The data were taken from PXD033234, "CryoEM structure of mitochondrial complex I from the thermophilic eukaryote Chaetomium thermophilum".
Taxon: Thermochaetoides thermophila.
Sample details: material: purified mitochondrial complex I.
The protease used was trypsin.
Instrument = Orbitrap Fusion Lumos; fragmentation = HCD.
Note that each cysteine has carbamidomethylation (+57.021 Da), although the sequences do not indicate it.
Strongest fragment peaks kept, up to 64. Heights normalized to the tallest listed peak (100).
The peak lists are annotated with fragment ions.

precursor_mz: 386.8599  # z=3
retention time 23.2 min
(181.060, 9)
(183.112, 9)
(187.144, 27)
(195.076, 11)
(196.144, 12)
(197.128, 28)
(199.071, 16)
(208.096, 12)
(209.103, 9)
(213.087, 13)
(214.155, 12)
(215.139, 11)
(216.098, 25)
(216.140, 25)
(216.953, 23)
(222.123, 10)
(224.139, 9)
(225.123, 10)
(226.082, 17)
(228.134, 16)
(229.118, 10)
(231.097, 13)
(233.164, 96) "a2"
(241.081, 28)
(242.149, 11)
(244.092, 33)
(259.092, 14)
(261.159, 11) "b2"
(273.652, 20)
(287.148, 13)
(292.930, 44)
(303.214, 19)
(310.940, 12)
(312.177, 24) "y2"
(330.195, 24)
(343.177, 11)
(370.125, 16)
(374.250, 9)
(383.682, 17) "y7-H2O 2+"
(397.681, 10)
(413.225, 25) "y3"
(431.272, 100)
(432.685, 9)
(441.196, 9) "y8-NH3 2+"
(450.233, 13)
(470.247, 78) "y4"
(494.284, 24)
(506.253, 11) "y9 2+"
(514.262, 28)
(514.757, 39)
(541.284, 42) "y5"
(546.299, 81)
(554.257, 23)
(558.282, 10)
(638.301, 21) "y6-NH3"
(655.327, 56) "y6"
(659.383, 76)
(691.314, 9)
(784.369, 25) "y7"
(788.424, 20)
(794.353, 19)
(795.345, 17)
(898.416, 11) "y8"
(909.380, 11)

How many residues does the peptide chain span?
The peptide is 10 residues long.

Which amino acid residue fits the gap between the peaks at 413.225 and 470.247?
Delta = 57.022; match: glycine (G) (residue mass 57.021).

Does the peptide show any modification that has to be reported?
No modifications to list.

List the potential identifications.
FLNENAGTHR
Est. probability: 0.99

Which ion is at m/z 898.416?
m/z 898.416 is assigned as y8, that is, the last 8 residues (NENAGTHR), charge 1+.

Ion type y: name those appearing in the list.
y2, y3, y4, y5, y6, y7, y8 and y9.